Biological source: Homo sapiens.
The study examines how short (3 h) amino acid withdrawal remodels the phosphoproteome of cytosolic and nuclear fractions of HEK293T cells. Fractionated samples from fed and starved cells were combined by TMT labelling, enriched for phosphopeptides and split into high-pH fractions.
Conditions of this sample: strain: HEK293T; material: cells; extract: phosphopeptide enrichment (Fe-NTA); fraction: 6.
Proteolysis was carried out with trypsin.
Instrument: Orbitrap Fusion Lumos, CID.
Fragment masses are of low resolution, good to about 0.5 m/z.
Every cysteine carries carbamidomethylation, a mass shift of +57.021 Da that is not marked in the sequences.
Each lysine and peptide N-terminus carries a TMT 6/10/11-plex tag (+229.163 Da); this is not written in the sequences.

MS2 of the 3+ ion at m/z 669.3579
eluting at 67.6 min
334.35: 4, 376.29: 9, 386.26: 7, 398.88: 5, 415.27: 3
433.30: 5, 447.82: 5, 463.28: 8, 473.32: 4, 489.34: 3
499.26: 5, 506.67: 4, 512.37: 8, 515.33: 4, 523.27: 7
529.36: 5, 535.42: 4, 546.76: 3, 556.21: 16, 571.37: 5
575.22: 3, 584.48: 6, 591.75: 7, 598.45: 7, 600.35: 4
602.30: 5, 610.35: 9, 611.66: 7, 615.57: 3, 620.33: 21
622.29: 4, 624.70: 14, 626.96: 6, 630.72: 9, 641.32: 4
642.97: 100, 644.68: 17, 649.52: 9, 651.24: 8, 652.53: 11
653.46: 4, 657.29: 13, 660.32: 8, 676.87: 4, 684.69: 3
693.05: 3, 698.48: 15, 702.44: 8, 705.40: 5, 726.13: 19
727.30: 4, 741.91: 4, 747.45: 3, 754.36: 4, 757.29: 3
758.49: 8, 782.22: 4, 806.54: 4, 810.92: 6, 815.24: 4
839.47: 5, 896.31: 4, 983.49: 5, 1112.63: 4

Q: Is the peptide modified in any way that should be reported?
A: Yep: phosphorylation on S3.

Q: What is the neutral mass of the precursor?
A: Computed: 2005.052 Da. Method: (m/z − 1.00728) × 3.

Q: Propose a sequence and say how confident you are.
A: RLS[Phospho]VEESGLGLGLGPGR
Estimated confidence: 0.98

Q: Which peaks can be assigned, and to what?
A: 556.21 [y6], 983.49 [y11], 1112.63 [y12], 651.24 [y7-H2O], 398.88 [b5-H3PO4(2+)], 463.28 [b6-H3PO4(2+)], 535.42 [b8-H3PO4(2+)], 591.75 [b9-H3PO4(2+)], 620.33 [b10-H3PO4(2+)], 660.32 [b10-H2O(2+)], 676.87 [b11-H3PO4(2+)], 726.13 [b11(2+) or y8]

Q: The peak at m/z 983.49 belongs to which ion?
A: Ion y11 is the peak at m/z 983.49: the last 11 residues (SGLGLGLGPGR), charge 1+.

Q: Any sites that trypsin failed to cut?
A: 1, namely after R1.

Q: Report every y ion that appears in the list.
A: y6, y11 and y12.

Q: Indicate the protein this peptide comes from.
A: Ankyrin repeat domain-containing protein SOWAHA (SOWAHA, Q2M3V2), residues 258 to 274.